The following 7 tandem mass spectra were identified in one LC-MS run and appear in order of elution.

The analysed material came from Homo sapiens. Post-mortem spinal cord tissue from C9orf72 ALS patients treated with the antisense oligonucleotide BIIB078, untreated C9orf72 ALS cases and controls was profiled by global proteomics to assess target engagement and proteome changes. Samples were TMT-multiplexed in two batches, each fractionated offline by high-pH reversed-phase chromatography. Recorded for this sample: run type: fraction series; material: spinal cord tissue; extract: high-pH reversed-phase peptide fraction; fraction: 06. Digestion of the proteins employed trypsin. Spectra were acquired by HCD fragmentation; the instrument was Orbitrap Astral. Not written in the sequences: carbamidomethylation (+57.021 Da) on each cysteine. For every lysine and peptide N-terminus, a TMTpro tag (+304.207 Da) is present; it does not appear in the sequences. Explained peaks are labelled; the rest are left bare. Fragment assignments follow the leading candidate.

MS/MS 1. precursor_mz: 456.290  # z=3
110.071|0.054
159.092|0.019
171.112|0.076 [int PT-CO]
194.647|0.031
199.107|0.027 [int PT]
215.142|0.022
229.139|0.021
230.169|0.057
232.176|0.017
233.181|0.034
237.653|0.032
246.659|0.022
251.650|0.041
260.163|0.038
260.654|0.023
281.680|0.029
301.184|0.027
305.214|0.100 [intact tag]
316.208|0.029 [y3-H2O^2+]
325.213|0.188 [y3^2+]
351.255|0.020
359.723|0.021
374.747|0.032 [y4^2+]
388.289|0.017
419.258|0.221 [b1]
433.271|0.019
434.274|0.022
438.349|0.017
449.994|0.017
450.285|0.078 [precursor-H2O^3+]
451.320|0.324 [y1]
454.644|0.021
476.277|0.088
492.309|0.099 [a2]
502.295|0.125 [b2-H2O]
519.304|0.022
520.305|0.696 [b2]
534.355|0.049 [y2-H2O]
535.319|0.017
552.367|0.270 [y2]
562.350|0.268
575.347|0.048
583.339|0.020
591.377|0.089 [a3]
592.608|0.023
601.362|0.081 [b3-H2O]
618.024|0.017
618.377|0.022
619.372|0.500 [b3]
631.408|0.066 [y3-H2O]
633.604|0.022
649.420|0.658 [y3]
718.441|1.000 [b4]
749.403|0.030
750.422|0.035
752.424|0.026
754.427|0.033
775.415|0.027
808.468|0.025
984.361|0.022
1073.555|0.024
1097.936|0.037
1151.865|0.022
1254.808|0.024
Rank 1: NTVVPTK [confident]
Share of listed intensity explained: 76% | Bonds covered: 6 of 6 | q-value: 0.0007

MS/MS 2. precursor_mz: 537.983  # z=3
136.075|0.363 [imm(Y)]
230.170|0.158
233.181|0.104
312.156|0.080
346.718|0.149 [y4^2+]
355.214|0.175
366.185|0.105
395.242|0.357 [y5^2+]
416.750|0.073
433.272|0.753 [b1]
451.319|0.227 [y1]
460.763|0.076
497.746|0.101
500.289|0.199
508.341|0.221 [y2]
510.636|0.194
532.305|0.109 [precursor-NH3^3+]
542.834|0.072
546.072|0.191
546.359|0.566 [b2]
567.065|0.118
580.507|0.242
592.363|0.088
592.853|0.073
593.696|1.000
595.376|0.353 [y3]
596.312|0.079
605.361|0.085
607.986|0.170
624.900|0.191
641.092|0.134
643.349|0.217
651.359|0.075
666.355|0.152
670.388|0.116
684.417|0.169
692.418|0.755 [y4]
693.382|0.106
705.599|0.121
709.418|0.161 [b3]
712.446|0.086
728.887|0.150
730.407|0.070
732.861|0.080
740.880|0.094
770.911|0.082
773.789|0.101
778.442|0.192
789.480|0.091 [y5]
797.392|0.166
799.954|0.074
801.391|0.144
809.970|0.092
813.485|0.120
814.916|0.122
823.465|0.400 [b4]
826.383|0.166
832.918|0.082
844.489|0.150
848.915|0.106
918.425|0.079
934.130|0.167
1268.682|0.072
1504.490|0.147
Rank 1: QIYNPPSGK [confident]
Share of listed intensity explained: 38% | Bonds covered: 8 of 8 | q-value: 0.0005

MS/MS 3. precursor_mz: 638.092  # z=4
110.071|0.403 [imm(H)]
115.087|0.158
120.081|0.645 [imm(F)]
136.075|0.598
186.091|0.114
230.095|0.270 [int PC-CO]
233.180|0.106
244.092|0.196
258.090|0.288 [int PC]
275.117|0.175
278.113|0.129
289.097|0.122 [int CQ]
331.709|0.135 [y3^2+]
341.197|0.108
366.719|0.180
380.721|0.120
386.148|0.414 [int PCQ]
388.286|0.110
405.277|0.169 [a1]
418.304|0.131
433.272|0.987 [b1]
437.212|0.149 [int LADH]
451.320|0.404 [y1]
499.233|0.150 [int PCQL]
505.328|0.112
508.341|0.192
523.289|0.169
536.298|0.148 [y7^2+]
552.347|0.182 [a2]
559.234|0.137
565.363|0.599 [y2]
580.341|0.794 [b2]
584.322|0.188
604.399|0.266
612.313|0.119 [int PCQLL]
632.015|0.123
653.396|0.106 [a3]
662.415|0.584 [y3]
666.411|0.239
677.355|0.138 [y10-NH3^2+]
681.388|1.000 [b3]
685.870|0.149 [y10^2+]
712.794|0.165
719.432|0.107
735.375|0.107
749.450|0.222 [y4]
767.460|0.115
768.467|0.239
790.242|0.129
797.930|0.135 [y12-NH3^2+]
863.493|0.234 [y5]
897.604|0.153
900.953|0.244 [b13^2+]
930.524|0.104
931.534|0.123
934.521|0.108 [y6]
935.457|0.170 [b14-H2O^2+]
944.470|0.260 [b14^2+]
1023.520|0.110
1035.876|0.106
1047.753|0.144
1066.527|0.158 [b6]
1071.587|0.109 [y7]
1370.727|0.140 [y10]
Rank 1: QFTPCQLLADHANSPNK [confident]
Share of listed intensity explained: 65% | Bonds covered: 12 of 16 | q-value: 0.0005
Probable second peptide in the scan: ISVYYNEATGGK (3+, m/z 637.36): 505.328 -> b2, 508.341 -> y2, 604.399 -> b3, 666.411 -> y4, 767.460 -> b4, 930.524 -> b5

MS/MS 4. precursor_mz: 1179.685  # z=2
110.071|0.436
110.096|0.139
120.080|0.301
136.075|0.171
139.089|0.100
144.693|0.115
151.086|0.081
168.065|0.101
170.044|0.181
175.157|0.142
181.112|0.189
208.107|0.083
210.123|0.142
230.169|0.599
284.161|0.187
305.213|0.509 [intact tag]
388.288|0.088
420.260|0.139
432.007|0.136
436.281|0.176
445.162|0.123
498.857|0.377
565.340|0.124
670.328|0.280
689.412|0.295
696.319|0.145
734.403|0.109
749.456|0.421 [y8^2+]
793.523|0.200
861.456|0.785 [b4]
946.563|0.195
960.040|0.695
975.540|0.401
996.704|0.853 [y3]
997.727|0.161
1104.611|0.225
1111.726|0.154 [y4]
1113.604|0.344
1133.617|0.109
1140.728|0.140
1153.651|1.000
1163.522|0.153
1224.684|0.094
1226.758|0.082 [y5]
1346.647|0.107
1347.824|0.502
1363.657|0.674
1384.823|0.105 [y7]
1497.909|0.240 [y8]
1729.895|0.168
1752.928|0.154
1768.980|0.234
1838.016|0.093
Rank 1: NQWQLSADDLKK [probable]
Share of listed intensity explained: 23% | Bonds covered: 5 of 11 | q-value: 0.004

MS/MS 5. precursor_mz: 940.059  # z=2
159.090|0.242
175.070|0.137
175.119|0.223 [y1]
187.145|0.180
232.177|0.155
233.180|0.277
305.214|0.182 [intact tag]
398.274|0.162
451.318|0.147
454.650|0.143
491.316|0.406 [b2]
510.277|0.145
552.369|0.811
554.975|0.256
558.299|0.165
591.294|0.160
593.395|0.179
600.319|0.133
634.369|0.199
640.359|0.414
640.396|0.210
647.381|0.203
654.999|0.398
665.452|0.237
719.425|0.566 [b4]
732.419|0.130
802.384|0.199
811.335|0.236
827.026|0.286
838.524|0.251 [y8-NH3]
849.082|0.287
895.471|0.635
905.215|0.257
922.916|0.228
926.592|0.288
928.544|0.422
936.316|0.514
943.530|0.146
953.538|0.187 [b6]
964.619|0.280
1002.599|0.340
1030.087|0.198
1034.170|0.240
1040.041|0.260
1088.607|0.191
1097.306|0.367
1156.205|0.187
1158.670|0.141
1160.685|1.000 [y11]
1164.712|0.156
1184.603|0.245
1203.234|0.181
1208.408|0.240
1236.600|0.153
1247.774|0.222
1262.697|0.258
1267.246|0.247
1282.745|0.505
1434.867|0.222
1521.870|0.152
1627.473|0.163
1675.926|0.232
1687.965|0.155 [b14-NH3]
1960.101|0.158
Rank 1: VSLDPHAQVAVGILR [probable]
Share of listed intensity explained: 18% | Bonds covered: 4 of 14 | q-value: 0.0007

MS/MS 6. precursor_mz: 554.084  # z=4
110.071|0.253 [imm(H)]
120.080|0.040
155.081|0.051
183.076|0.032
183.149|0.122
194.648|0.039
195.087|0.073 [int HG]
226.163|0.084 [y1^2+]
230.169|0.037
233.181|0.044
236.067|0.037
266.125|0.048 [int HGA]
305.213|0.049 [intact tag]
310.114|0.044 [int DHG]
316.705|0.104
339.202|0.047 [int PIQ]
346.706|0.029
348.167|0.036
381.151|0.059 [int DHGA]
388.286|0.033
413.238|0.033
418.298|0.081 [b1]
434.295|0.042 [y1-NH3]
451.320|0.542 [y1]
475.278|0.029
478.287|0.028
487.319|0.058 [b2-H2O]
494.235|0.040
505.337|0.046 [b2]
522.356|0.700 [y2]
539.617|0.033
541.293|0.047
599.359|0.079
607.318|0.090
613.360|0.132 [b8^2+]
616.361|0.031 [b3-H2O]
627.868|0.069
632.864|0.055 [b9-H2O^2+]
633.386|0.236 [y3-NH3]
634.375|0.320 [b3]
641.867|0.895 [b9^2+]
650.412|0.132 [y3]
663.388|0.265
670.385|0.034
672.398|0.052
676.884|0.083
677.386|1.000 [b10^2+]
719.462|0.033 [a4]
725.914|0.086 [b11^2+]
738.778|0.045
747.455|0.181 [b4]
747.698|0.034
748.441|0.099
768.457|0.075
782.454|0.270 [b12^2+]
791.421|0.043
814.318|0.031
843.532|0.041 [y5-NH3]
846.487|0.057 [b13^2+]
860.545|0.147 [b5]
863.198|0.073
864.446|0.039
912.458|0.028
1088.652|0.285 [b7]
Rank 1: ISEILLDHGAPIQAK [confident]
Share of listed intensity explained: 76% | Bonds covered: 13 of 14 | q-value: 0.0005

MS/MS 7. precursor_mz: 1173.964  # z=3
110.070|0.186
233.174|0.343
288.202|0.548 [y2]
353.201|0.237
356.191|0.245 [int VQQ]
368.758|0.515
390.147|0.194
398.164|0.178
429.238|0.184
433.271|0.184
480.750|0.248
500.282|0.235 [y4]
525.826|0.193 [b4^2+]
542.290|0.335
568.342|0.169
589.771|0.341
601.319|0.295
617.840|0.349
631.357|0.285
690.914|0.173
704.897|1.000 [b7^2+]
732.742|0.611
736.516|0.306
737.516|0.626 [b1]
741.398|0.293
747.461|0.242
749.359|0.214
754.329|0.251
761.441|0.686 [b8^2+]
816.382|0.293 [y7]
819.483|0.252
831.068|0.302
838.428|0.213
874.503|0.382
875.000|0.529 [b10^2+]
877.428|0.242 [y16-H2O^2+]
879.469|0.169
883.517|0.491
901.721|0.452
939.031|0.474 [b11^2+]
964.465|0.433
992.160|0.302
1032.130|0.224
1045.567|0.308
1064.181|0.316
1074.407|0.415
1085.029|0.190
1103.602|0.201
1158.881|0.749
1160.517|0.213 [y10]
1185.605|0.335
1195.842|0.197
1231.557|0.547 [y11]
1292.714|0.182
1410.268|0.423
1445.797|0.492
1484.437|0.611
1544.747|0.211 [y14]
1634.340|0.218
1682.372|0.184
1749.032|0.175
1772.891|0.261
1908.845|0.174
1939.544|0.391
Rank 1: KPSETQELVQQVLSLATQDSDNPDLR [probable]
Share of listed intensity explained: 28% | Bonds covered: 12 of 25 | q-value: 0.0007